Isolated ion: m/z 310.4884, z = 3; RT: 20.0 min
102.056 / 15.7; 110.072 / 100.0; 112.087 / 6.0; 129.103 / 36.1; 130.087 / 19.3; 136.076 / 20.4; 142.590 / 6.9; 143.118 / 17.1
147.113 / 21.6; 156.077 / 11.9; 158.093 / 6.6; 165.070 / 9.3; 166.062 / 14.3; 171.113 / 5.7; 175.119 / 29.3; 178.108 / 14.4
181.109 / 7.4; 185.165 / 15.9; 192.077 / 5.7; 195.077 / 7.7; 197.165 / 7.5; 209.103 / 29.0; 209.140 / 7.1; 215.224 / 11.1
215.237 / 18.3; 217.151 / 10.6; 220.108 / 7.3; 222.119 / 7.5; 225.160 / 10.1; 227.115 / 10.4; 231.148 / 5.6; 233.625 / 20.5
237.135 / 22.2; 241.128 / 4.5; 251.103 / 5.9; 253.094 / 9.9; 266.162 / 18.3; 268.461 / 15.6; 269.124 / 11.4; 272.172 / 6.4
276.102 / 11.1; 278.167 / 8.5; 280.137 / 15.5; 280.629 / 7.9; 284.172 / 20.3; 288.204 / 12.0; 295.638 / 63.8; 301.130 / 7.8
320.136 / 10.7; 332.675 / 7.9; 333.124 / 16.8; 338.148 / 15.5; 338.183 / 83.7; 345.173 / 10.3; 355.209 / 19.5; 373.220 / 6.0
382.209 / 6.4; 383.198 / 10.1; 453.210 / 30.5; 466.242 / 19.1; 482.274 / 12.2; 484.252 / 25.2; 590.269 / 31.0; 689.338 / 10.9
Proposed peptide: M[Oxidation]QGLEAHK (99%)
Modifications: oxidation on M1
Elemental formula: C38H64N12O13S
Error: -0.3 ppm
Cleavages seen: 6 of 7
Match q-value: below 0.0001
Precursor neutral mass: 928.443 Da
Explained peaks: 110.072 is Imm-H, 338.183 is y3-NH3, 129.103 is y1-H2O, 484.252 is y4, 147.113 is y1, 233.625 is y4-H2O++, 284.172 is y2, 355.209 is y3, 130.087 is y1-NH3, 466.242 is y4-H2O, 266.162 is y2-H2O, 333.124 is b3, 102.056 is Imm-E, 338.148 is internal EAH, 178.108 is y3++, 269.124 is b3-CH4SO, 276.102 is b2, 320.136 is internal EAH-H2O, 383.198 is y7-NH3++, 142.590 is y2++, 382.209 is b4-CH4SO

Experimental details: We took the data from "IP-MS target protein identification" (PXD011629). The sample: material: SDS-PAGE gel band of immunoprecipitate; treatment: immunoprecipitation with monoclonal antibody; extract: antibody pull-down, in-gel digest. Proteolysis was carried out with trypsin. Fragmented using HCD.